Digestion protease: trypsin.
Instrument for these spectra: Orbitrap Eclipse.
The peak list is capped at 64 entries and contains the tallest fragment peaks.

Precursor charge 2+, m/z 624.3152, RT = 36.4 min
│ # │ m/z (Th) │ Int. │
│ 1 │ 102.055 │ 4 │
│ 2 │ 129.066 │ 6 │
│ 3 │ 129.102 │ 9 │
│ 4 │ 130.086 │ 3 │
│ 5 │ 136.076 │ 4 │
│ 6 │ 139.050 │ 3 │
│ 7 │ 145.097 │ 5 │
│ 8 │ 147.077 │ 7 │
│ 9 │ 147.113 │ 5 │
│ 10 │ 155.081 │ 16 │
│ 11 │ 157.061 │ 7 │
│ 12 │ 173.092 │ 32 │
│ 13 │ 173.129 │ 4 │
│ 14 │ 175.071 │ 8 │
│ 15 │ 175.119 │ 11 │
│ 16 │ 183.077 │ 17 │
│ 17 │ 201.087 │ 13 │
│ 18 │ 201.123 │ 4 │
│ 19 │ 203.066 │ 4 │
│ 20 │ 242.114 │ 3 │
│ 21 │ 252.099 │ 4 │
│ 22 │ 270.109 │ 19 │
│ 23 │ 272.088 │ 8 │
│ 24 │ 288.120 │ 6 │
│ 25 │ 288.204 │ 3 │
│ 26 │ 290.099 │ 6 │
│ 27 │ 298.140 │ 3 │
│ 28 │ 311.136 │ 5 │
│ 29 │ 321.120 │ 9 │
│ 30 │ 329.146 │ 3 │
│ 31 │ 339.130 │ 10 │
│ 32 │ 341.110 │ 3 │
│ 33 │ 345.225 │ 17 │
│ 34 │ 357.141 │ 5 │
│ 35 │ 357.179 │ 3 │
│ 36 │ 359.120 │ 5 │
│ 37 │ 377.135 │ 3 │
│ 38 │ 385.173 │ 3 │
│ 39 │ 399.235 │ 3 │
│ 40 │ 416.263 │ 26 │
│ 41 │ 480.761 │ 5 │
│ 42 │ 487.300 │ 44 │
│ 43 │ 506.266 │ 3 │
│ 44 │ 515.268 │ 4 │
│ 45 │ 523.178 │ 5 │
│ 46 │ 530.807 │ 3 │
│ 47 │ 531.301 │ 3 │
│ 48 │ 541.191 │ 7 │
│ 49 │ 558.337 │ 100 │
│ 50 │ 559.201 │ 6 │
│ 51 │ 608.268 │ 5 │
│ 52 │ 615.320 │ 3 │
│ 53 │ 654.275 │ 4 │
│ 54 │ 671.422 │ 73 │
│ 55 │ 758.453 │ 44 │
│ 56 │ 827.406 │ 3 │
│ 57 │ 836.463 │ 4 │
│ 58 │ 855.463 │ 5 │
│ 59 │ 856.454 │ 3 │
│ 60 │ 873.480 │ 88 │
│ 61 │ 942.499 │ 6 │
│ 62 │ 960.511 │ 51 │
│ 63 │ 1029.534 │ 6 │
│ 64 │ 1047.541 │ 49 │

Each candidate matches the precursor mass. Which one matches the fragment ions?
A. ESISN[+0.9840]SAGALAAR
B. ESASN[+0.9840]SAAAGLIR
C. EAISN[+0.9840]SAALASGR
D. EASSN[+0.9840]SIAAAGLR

Chosen: D (EASSN[+0.9840]SIAAAGLR).

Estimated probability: 99%
Fragment matches: a1 at 102.055; int. AG at 129.066; int. SS-CO at 147.077; int. SS-H2O at 157.061; a2 at 173.092; int. SI-CO at 173.129; int. SS at 175.071; y1 at 175.119; b2-H2O at 183.077; b2 at 201.087; int. SI at 201.123; int. SN[+0.9840] at 203.066; b3-H2O at 270.109; int. SSN[+0.9840]-H2O at 272.088; b3 at 288.120; y2 at 288.204; int. SSN[+0.9840] at 290.099; y3 at 345.225; b4-H2O at 357.141; y4-NH3 at 399.235; y4 at 416.263; y10(2+) at 480.761; y5 at 487.300; y11-H2O(2+) at 515.268; y6 at 558.337; b6-H2O at 559.201; y7 at 671.422; y8 at 758.453; y9-H2O at 855.463; y9-NH3 at 856.454; y9 at 873.480; y10-H2O at 942.499; y10 at 960.511; y11-H2O at 1029.534; y11 at 1047.541